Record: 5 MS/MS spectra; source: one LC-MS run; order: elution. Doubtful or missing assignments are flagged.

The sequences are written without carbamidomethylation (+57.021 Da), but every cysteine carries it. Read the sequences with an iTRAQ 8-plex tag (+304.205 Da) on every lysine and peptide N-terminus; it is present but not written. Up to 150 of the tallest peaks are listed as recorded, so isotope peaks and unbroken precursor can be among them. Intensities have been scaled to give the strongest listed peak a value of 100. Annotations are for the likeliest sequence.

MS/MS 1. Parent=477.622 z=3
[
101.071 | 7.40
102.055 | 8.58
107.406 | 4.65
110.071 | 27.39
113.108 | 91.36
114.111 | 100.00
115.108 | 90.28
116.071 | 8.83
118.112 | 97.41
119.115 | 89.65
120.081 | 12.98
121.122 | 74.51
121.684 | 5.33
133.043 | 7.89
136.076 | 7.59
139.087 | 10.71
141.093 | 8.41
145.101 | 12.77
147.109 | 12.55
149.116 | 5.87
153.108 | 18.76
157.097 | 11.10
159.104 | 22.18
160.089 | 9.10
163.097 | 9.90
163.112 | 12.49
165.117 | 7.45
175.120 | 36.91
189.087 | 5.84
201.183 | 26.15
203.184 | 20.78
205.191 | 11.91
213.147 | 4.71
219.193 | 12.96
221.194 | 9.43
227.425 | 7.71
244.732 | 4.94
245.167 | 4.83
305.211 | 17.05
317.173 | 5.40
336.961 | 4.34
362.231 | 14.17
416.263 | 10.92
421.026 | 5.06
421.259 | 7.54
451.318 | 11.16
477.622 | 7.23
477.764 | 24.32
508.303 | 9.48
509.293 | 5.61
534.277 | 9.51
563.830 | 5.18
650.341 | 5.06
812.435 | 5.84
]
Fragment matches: none made
Call: no reliable match

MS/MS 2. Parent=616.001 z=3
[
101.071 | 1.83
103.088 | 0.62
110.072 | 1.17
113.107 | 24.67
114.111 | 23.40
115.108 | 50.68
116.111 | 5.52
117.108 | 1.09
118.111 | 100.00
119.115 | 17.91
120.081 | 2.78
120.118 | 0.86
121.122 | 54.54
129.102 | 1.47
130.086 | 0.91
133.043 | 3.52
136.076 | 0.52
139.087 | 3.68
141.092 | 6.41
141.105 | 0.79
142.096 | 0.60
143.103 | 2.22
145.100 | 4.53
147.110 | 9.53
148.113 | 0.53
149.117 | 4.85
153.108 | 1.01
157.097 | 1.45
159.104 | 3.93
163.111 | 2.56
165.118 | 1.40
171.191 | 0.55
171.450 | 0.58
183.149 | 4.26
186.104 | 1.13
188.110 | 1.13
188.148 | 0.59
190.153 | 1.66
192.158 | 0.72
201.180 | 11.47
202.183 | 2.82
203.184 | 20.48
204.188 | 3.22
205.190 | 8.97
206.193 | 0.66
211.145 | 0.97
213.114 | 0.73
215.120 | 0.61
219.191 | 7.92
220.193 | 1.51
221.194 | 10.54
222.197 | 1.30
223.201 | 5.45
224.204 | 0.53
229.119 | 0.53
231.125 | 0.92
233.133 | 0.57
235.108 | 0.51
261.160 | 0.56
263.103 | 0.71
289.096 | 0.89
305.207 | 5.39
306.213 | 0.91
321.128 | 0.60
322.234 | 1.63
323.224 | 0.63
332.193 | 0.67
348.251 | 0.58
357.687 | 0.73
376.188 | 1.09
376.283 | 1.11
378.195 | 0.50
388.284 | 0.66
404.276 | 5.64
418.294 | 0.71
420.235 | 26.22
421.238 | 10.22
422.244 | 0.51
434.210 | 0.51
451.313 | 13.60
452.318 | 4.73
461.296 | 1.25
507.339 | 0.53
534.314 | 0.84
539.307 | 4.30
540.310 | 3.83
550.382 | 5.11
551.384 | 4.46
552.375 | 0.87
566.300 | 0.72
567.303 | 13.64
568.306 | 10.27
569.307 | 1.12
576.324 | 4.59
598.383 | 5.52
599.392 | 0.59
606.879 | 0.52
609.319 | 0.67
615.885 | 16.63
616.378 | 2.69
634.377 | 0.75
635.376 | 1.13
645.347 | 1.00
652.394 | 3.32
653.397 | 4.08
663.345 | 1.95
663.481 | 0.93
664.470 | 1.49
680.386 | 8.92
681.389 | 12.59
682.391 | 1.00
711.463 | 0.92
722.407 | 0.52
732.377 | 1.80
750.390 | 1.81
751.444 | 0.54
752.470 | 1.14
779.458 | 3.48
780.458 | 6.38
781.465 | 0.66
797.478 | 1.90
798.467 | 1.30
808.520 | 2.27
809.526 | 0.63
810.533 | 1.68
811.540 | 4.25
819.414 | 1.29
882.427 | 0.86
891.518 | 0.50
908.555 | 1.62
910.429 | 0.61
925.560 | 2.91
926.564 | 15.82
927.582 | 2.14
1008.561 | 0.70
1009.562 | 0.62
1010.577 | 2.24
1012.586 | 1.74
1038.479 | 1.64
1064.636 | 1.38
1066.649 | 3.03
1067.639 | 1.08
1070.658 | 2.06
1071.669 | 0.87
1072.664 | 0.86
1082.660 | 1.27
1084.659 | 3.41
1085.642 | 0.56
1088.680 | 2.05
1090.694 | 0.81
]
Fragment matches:
imm Q	101.071
reporter ion	113.107
reporter ion	114.111
reporter ion	115.108
reporter ion	116.111
reporter ion	117.108
reporter ion	118.111
reporter ion	119.115
reporter ion	120.118
reporter ion	121.122
imm C(cam)	133.043
a1+	376.283
b1+	404.276
y1+	451.313
y1+ isotope	452.318
b2+	461.296
b3+	576.324
y2+	598.383
b4-H2O+	645.347
b4+	663.345
y3+	711.463
b5-H2O+	732.377
b5+	750.390
y4+	808.520
y4+ isotope	809.526
a6+	882.427
b6+	910.429
b7+	1038.479
Call: VGDSSCQPIFK - 0.90
PTMs: only the fixed ones
Calculated mass: 1844.9916 Da
From protein: Zona pellucida sperm-binding protein 2 (ZP2, A0A452E660)

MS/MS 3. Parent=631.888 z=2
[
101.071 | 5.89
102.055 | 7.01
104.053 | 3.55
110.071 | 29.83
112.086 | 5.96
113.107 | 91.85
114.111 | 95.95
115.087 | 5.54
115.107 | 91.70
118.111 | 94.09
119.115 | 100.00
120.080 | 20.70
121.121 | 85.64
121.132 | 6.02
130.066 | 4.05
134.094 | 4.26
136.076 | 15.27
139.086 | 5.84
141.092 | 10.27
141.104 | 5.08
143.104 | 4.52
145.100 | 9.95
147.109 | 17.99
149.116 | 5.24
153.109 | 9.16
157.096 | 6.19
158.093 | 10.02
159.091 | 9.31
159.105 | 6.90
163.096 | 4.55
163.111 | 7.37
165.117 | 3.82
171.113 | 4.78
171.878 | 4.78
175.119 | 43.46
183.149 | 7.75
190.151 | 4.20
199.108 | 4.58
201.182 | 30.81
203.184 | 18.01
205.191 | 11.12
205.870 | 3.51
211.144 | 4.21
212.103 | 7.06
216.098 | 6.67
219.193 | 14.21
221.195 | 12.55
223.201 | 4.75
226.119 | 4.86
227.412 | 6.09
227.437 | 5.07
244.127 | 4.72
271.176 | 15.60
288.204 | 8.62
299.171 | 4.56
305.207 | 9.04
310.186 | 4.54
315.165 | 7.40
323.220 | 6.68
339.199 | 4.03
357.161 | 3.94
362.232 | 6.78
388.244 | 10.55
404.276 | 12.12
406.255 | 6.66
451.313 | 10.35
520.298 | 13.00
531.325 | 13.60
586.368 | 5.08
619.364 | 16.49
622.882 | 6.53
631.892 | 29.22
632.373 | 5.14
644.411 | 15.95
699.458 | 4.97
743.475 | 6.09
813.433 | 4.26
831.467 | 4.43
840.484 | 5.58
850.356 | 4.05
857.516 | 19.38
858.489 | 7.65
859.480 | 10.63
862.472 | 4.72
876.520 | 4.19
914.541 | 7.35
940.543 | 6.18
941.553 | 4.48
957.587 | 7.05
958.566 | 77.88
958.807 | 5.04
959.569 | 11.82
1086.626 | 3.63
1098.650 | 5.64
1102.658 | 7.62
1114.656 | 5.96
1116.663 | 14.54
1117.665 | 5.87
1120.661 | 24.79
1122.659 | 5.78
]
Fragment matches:
imm R-NH3	112.086
reporter ion	113.107
reporter ion	114.111
reporter ion	115.107
reporter ion	118.111
reporter ion	119.115
reporter ion	121.121
y1-NH3+	158.093
y1+	175.119
int(GSV-H2O)	226.119
int(GSV)	244.127
y2-NH3+	271.176
y2+	288.204
b1+	406.255
b2+	520.298
y5+	531.325
b3+	619.364
prec-H2O++	622.882
prec++	631.892
y6+	644.411
y7+	743.475
y8-NH3+	840.484
y8+	857.516
b6-H2O+	858.489
b6-NH3+	859.480
b6+	876.520
b7-NH3+	958.566
b7-NH3+ isotope	959.569
Call: TNVLGSVLR - 0.90
PTMs: only the fixed ones
Calculated mass: 1261.7661 Da

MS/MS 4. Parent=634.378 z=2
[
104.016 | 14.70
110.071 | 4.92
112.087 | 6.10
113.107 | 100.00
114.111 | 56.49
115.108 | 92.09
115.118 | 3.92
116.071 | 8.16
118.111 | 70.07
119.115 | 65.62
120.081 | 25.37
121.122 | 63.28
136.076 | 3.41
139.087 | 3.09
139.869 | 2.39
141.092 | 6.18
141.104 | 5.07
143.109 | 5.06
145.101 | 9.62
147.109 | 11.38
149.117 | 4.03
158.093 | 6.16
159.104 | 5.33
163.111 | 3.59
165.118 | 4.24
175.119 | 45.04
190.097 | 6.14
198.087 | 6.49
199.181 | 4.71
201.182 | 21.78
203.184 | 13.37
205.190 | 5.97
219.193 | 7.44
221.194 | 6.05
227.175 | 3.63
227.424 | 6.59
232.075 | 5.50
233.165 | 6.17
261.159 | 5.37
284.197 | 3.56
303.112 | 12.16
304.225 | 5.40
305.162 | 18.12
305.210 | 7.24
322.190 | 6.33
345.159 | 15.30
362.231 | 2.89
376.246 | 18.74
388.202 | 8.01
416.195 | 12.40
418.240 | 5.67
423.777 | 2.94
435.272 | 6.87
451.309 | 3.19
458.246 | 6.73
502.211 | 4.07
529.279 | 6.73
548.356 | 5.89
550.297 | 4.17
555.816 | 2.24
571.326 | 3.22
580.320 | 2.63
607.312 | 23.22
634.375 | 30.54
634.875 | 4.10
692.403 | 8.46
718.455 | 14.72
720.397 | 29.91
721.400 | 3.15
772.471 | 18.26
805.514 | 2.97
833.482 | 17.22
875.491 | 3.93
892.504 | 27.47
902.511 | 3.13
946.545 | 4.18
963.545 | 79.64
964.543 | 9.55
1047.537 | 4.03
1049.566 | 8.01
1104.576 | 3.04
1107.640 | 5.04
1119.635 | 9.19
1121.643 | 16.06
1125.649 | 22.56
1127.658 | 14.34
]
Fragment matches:
imm R-NH3	112.087
reporter ion	113.107
reporter ion	114.111
reporter ion	115.108
reporter ion	115.118
reporter ion	118.111
reporter ion	119.115
reporter ion	121.122
y1-NH3+	158.093
y1+	175.119
y2-NH3+	305.162
cleaved tag	305.210
y2+	322.190
y3-NH3+	418.240
y3+	435.272
b2+	548.356
y4+	550.297
prec++	634.375
prec++ isotope	634.875
b4+	718.455
y6+	720.397
y6+ isotope	721.400
b5+	833.482
b6+	946.545
Call: RSVADLFR - 0.40

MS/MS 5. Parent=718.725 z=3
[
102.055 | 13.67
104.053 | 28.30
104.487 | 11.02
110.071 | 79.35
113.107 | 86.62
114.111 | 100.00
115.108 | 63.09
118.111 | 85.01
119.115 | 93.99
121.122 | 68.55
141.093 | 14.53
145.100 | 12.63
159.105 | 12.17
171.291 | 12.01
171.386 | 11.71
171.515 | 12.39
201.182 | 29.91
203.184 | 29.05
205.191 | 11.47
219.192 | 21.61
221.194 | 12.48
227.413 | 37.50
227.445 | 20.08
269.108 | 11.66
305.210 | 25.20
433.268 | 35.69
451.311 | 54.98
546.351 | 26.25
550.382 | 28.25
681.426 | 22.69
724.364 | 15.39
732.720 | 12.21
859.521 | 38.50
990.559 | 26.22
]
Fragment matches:
imm E	102.055
imm M	104.053
imm H	110.071
reporter ion	113.107
reporter ion	114.111
reporter ion	115.108
reporter ion	118.111
reporter ion	119.115
reporter ion	121.122
cleaved tag	305.210
b1+	433.268
y1+	451.311
b2+	546.351
y2+	550.382
y3+	681.426
b5+	859.521
b6+	990.559
Call: QLLAEMMQSHMVK - 0.95
PTMs: only the fixed ones
Calculated mass: 2153.1620 Da

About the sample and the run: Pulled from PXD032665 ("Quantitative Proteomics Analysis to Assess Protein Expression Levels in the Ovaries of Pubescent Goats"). Organism: Capra hircus. Sample details: strain: Anhui white goat; material: ovary; itraq mix: prepubertal and pubertal ovaries. Proteins were proteolysed with trypsin. Measured on Q Exactive HF.